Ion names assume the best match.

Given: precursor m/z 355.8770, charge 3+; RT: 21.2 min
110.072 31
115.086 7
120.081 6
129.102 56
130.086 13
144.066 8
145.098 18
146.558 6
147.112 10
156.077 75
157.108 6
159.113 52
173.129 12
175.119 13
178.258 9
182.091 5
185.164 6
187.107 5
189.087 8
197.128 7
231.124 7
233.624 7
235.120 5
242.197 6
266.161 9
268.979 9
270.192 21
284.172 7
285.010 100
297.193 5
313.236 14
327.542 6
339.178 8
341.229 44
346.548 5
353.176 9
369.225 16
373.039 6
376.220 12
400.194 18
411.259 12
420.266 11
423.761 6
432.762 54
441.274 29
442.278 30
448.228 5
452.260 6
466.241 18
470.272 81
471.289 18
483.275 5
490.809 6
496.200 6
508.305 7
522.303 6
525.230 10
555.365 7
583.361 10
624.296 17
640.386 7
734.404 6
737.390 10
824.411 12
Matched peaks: 110.072 -> imm H | 156.077 -> y1 | 233.624 -> y4-NH3++ | 242.197 -> a2 | 266.161 -> y2-H2O | 270.192 -> b2 | 284.172 -> y2 | 313.236 -> a3 | 341.229 -> b3 | 442.278 -> a4 | 452.260 -> b4-H2O | 466.241 -> y4-NH3 | 470.272 -> b4 | 483.275 -> y4 | 555.365 -> a5 | 583.361 -> b5
Suggested sequence: RLAELQAKH
Match confidence: very high
Mods: none; Formula: C46H80N16O13; Mass error: +0.1 ppm; Share of listed intensity explained: 36%; Bond coverage: 6 of 8; Source protein: Programmed cell death protein 5 (PDCD5, O14737); Organism: Homo sapiens; Observed mass: 1064.609 Da

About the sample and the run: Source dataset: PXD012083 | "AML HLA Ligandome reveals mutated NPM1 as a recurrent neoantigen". Species of origin: Homo sapiens. No protease was added before measurement. Precursors were fragmented using HCD.